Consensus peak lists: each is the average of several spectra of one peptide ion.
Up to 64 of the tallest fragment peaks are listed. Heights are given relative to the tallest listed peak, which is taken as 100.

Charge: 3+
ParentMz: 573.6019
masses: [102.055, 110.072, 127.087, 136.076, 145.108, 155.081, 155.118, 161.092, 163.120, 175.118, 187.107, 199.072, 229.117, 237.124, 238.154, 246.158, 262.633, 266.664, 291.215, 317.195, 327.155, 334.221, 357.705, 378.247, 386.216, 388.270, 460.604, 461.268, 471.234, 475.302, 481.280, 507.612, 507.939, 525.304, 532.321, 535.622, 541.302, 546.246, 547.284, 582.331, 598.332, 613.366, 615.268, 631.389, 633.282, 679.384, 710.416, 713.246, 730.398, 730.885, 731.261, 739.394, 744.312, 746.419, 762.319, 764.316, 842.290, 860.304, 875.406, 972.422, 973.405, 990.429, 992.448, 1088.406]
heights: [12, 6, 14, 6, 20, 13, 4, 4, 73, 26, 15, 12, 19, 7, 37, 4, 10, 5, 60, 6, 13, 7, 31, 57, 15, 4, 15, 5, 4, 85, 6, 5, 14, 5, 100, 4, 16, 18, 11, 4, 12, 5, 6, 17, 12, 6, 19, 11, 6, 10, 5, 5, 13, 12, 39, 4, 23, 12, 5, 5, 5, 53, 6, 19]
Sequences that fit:
1. [+144.1021]-TAS[+79.9663]C[+57.0215]SELDVGPSK[+144.1021] [98%]
Modifications: an iTRAQ 4-plex tag on the N-terminus, phosphorylation on S3, carbamidomethylation on C4 and an iTRAQ 4-plex tag on K13; Chemical formula: C62[13C]6H116N17[15N]2O28PS; Explained intensity: 62%; Bond coverage: 10 of 12; Protein match: Kinesin-like protein KIF13A (Kif13a, Q9EQW7); Organism: Mus musculus; Order taken from the database: S3-S5
Peak annotations:
102.055  immonium E
127.087  int GP-CO
145.108  whole tag
155.081  int GP
229.117  int LD
238.154  y3++
246.158  b1
266.664  y4++
291.215  y1
317.195  b2
378.247  y2
386.216  b3-H3PO4
475.302  y3
532.321  y4
546.246  b4-H3PO4
631.389  y5
633.282  b5-H3PO4
713.246  b5-H2O
731.261  b5
746.419  y6
762.319  b6-H3PO4
842.290  b6-H2O
860.304  b6
875.406  b7-H3PO4
990.429  b8-H3PO4
1088.406  b8

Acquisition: Material from Mus musculus was analysed. MS/MS fragmentation: HCD.